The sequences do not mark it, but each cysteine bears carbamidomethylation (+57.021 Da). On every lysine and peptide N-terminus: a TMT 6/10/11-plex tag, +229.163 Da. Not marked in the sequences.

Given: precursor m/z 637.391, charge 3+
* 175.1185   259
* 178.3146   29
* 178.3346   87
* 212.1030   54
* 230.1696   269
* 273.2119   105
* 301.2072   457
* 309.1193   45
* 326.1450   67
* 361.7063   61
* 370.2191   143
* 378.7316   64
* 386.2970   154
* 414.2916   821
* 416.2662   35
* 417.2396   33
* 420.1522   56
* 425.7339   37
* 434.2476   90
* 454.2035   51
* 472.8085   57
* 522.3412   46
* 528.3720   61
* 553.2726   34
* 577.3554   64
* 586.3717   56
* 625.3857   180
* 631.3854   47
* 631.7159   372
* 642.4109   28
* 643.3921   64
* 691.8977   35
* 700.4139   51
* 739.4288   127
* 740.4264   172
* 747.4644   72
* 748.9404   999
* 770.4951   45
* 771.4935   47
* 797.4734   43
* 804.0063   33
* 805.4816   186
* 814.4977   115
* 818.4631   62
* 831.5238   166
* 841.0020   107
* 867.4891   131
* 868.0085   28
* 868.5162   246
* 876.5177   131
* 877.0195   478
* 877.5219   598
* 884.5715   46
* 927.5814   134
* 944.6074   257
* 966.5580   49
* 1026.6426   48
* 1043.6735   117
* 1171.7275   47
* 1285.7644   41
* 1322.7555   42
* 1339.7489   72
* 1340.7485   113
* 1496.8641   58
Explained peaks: 748.9404 [y11++], 414.2916 [b2], 301.2072 [b1], 631.7159 [parent-NH3+++], 230.1696 [intact tag], 175.1185 [y1], 944.6074 [y6], 868.5162 [b12++], 805.4816 [y12++], 625.3857 [b4], 740.4264 [y11-NH3++], 831.5238 [y5], 386.2970 [a2], 927.5814 [y6-NH3], 867.4891 [b6], 739.4288 [b5], 1043.6735 [y7], 814.4977 [y5-NH3], 273.2119 [a1], 747.4644 [b10++], 326.1450 [internal PNN], 643.3921 [y9++], 528.3720 [internal LGK], 1496.8641 [y11], 472.8085 [y6++], 586.3717 [y8++], 212.1030 [internal PN], 454.2035 [internal PNNQ], 700.4139 [y10++], 966.5580 [b7], 1026.6426 [y7-NH3], 631.3854 [parent-H2O+++], 1171.7275 [y8], 522.3412 [y7++], 1285.7644 [y9], 416.2662 [y5++], 691.8977 [y10-NH3++], 553.2726 [internal PNNQV], 804.0063 [b11++], 417.2396 [y3]
Top hit: AIPNNQVLGKIER
Est. probability: 99%
Also possible: none in contention
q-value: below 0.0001; Protein match: Endothelial differentiation-related factor 1 (EDF1, O60869); Location: 114-126; Taxon: Homo sapiens; Measured neutral mass: 1909.151 Da

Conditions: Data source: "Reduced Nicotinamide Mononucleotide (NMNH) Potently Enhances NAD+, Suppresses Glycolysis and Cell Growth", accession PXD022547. The sample material stems from Homo sapiens. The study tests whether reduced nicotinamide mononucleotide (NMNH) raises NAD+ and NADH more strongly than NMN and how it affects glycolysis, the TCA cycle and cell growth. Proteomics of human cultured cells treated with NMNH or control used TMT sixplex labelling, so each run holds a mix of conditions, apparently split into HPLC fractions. Recorded for this sample: material: cultured cells. Proteins were subjected to digestion with trypsin. Measured on Orbitrap Fusion Lumos (HCD).